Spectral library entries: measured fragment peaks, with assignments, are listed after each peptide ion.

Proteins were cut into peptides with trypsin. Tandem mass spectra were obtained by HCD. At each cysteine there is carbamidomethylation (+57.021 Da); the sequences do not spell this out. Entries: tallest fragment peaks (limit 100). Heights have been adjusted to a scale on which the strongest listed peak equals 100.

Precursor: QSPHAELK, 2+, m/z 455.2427
147.104|5
147.113|72 = y1+
153.028|4
158.964|5
166.061|7
170.092|34
171.076|49
171.098|6
188.103|27 = a2+
198.087|35 = b2-H2O+
199.072|6 = b2-NH3+
201.088|7 = int AE
207.124|7 = int PH-CO
209.102|8 = int HA
216.097|27 = b2+
235.119|48 = int PH
239.088|7
242.186|7 = y2-H2O+
260.196|80 = y2+
266.928|9
284.937|5
299.172|7 = y5++
299.673|7
306.153|5 = int PHA
316.643|37 = b6-H2O++
320.092|9
342.297|5
347.698|50 = y6++
360.914|40
371.232|21 = y3-H2O+
378.923|44
405.189|24
423.694|13
433.183|53 = b4-NH3+
435.198|35 = int PHAE
437.733|9
439.676|25
446.236|74 = precursor-H2O++
446.732|86 = precursor-NH3++
460.276|60 = y4+
476.229|10
477.228|11
503.235|9 = b5-H2O+
504.224|38 = b5-NH3+
548.283|28 = int PHAEL
573.234|23
585.292|7
590.318|13
597.333|40 = y5+
598.737|6
632.280|30 = b6-H2O+
633.264|80 = b6-NH3+
694.386|100 = y6+
745.363|8 = b7-H2O+
746.356|10
763.397|11
781.422|10 = y7+
783.011|7
856.370|25
Probability: 99%

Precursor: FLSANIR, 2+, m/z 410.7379
141.065|1 = int SA-H2O
147.112|4
158.092|5 = y1-NH3+
159.076|1 = int SA
170.059|1
173.128|2 = int LS-CO
175.086|5
175.119|24 = y1+
175.133|1
183.112|1 = int LS-H2O
187.071|1
187.107|1
187.144|2
191.118|8
195.088|2
197.128|10
199.180|2
200.140|2 = int NI-CO
201.123|7 = int LS
213.123|1
215.139|17
218.150|4
219.111|2
223.108|2
225.122|1
228.135|2 = int NI
229.118|2
233.141|1
233.164|40 = a2+
233.187|2
234.146|1
243.134|1
244.165|1
251.102|2
260.197|5
261.159|5 = b2+
271.175|2 = y2-NH3+
273.119|7 = int SAN
288.202|1 = y2+
290.145|3
296.162|1
305.137|2
323.146|6
332.123|1
344.155|1
358.209|1
361.182|16
385.217|2 = y3-NH3+
386.207|1
402.244|2 = y3+
436.227|2
443.157|2
444.261|2
456.100|1
461.166|2
473.284|8 = y4+
487.421|1
491.235|1
498.275|2
498.767|2
508.252|18
543.292|2 = y5-NH3+
560.226|3
560.315|100 = y5+
567.744|1
579.288|23
589.299|2
591.308|5
648.826|5
655.387|3 = y6-H2O+
673.402|15 = y6+
702.344|2
720.359|5
733.367|2
763.338|1
Probability: 99%

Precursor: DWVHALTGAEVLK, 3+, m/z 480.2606
143.045|36
147.113|33 = y1+
158.084|9
159.076|6 = int TG
159.091|26 = imm(W)
164.118|2
166.061|24
169.076|11
170.060|12
181.108|6 = int HA-CO
183.114|4
185.165|6
187.087|25
199.087|6
201.087|9 = int AE
201.123|7 = int EV-CO
204.134|2
209.103|23 = int HA
209.139|16 = int VH-CO
220.108|21
225.066|4
229.118|9 = int EV
230.115|7 = int TGA
237.134|68 = int VH
239.082|7
242.186|5 = y2-H2O+
256.108|11
257.091|4
258.109|21 = int GAE
260.197|48 = y2+
267.077|3
269.624|7 = b4++
274.118|100 = a2+
284.102|19 = b2-H2O+
290.161|5
300.154|10 = int AEV
302.113|30 = b2+
303.655|4
304.176|6
305.145|4 = b5++
308.172|44 = int VHA
322.188|7 = int HAL
325.199|4
329.182|7
334.153|3
336.167|3
341.146|4
343.197|5 = int ALTG
347.687|22
357.176|21 = int GAEV
359.156|16 = int TGAE
359.265|26 = y3+
393.260|8
405.227|5
421.257|10 = int VHAL
423.213|5 = int WVH
430.232|5
440.213|4
442.265|5 = y9-H2O++
458.225|11
470.252|4
470.303|5
477.227|4
488.309|23 = y4+
503.208|5
504.295|6
510.248|7 = a4+
510.795|10 = y10-H2O++
514.299|7
519.800|31 = y10++
520.230|5 = b4-H2O+
538.241|33 = b4+
559.346|20 = y5+
569.336|11 = y11++
571.311|6
581.279|11 = a5+
582.293|5
591.270|5 = b5-H2O+
609.278|47 = b5+
616.366|77 = y6+
624.335|5
642.347|5
650.365|2
680.340|7
694.369|5 = a6+
699.407|6 = y7-H2O+
717.413|56 = y7+
722.361|14 = b6+
761.395|4
779.399|14
805.395|2 = b7-H2O+
812.489|5 = y8-H2O+
830.497|22 = y8+
878.477|7
880.438|5 = b8+
883.526|9 = y9-H2O+
901.536|49 = y9+
903.530|9
951.467|2 = b9+
1039.597|2
Probability: 99%

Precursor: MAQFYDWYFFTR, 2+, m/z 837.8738
147.113|7
158.092|3 = y1-NH3+
159.092|20 = imm(W)
175.090|26 = a2+
175.119|18 = y1+
183.112|3
183.150|6
200.103|19 = int AQ
201.123|3
203.085|23 = b2+
207.111|2
220.111|8
223.106|2
226.119|2
228.134|8
230.128|8
231.113|12
248.140|17 = int QF-CO
249.160|8
251.102|4 = int YD-CO
258.123|2
258.147|3
259.107|2
259.139|3 = y2-NH3+
274.102|2
276.135|7 = int QF
276.166|16 = y2+
277.154|3
279.098|3 = int YD
283.145|8 = int FY-CO
286.140|7
299.136|3
302.115|6 = int DW
303.149|2 = a3+
311.139|8 = int FY
325.188|3
331.143|54 = b3+
347.171|7 = int AQF
350.149|3 = int WY
375.168|3
393.192|6
406.211|6 = y3-NH3+
409.212|2
422.169|3
423.233|24 = y3+
426.167|7 = int FYD
442.182|2
449.187|4
450.217|9 = a4+
461.217|3
463.235|3
465.172|14
478.209|10 = b4+
524.234|9
537.203|3
553.280|2 = y4-NH3+
570.303|35 = y4+
612.247|2 = int FYDW
637.316|17
719.320|2
723.277|3
727.831|12 = y10-H2O++
728.328|15 = y10-NH3++
733.366|47 = y5+
736.389|12
771.393|2
783.405|12
867.419|16
868.435|6
878.422|2
887.486|3
896.485|4
910.449|3
919.445|90 = y6+
938.458|13
939.473|2
956.455|2
987.509|3
988.509|3
1003.412|3
1009.535|3
1019.531|2
1021.438|5
1034.472|80 = y7+
1066.511|10
1067.540|2
1070.480|2
1100.594|8
1143.530|3
1181.535|8
1197.534|100 = y8+
1282.582|12
1293.642|2
1344.603|81 = y9+
1455.644|13 = y10-NH3+
1457.662|2
1472.663|9 = y10+
1473.656|10 = y10+ isotope
1543.692|7 = y11+
1549.182|2
Probability: 99%

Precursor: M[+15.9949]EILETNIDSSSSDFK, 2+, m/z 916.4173
183.112|2
195.076|2
206.686|2
213.087|3 = b2-CH4SO+
249.089|6 = a2+
259.074|10 = b2-H2O+
277.085|43 = b2+
294.181|14 = y2+
298.140|10
308.161|3
326.171|22 = b3-CH4SO+
340.604|3
362.175|5 = a3+
372.156|9 = b3-H2O+
390.168|100 = b3+
435.833|2
439.257|5 = b4-CH4SO+
475.255|3 = a4+
496.240|3 = y4+
503.252|12 = b4+
531.225|3
583.279|4 = y5+
632.295|4 = b5+
670.305|6 = y6+
757.339|20 = y7+
872.356|35 = y8+
873.371|4
985.447|14 = y9+
1099.496|21 = y10+
1182.516|5 = y11-H2O+
1200.533|35 = y11+
1216.587|4
1311.557|11 = y12-H2O+
1313.548|4
1329.572|35 = y12+
1424.651|4 = y13-H2O+
1442.671|39 = y13+
1555.745|4 = y14+
Probability: 99%